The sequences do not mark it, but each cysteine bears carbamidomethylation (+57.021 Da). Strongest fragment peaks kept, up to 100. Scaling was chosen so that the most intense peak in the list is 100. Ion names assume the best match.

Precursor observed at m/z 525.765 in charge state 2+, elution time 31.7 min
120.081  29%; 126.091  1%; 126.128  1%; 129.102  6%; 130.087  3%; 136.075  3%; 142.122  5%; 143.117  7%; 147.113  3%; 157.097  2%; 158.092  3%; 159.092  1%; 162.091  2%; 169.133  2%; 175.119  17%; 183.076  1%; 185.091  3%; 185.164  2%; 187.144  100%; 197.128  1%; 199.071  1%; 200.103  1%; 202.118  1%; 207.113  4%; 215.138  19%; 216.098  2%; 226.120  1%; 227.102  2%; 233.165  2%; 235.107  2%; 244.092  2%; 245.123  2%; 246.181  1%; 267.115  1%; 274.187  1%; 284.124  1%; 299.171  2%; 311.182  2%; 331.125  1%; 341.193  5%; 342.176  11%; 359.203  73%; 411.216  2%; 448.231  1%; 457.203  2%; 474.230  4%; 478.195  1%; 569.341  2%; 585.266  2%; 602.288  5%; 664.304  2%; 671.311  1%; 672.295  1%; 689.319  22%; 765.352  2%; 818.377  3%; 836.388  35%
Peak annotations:
| m/z | ion |
|---|---|
| 120.081 | imm. F |
| 157.097 | int(PS-CO) |
| 158.092 | y1-NH3 |
| 175.119 | y1 |
| 185.091 | int(PS) |
| 187.144 | a2 |
| 197.128 | b2-H2O |
| 207.113 | int(FS-CO) |
| 215.138 | b2 |
| 216.098 | int(SQ) |
| 235.107 | int(FS) |
| 244.092 | int(QD) |
| 245.123 | y2-NH3 |
| 331.125 | int(SQD) |
| 341.193 | y3-H2O |
| 342.176 | y3-NH3 |
| 359.203 | y3 |
| 457.203 | y4-NH3 |
| 474.230 | y4 |
| 478.195 | int(FSQD) |
| 585.266 | y5-NH3 |
| 602.288 | y5 |
| 671.311 | y6-H2O |
| 672.295 | y6-NH3 |
| 689.319 | y6 |
| 818.377 | y7-H2O |
| 836.388 | y7 |
Hits:
1. TLFSQDPSR (confidence 99%)
Backbone bonds with an ion: 6 of 8
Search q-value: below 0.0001
Protein: Glucose-6-phosphate isomerase (pgi, B4EYR8)
Position in protein: 29-37
Residues the ladder does not order: T1-L2, P7-S8

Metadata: Species in the dataset: Candida albicans and Proteus mirabilis HI4320. The sample: strain: HI4320; medium: KBM cell culture medium; treatment: none (unconditioned medium); time: 5 h. The proteins underwent trypsin digestion. Instrument used: Q Exactive HF.